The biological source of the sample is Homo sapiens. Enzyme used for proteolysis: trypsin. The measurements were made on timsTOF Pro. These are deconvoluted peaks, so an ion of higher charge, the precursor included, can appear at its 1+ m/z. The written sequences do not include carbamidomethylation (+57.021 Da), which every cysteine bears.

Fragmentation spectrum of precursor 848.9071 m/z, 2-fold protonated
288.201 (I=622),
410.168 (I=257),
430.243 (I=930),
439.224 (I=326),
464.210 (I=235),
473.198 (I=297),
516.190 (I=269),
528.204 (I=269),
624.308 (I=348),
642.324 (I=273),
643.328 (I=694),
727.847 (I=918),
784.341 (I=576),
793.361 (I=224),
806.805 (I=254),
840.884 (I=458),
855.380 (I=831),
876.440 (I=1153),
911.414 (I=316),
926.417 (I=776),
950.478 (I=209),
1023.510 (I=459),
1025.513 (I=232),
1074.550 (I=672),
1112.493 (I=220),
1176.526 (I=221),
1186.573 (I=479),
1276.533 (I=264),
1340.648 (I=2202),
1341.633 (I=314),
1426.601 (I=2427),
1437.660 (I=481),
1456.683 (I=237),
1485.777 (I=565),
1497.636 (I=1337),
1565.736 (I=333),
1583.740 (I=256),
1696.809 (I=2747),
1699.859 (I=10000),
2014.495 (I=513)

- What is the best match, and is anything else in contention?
  LENPGYFPHPDPWK
Chance of being right: 99%

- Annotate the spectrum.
  y3 (430.24), y5 (642.32), y7 (876.44), y8 (1023.51), y9 (1186.57), y11 (1340.65), y12++ (727.85), y13 (1583.74), y5-H2O (624.31), y12-NH3 (1437.66), y13-H2O (1565.74), p (1696.81)

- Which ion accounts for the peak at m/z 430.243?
  m/z 430.243, ion y3, the last 3 residues (PWK), charge 1+.